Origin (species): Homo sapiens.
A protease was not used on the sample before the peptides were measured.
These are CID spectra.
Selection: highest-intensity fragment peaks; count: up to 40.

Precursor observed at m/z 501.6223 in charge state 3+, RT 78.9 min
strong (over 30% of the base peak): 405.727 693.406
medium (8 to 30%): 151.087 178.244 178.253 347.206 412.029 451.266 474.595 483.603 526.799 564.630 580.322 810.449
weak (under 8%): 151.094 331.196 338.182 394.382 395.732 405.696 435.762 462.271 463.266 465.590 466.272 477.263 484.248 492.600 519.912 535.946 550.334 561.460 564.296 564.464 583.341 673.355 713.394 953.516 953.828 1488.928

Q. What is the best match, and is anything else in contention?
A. RYFILPYVIYR - firm, 99%

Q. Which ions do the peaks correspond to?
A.
y2	338.182
b5++	347.206
b6++	395.732
y6++	405.727
y3	451.266
y7++	462.271
b7++	477.263
b8++	526.799
y4	550.334
b4	580.322
b9++	583.341
b5	693.406
y5	713.394
y6	810.449
b7	953.516

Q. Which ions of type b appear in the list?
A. b4, b5, b6, b7, b8 and b9.

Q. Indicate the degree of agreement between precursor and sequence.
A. We calculate m/z 501.6221, so the error is +0.3 ppm.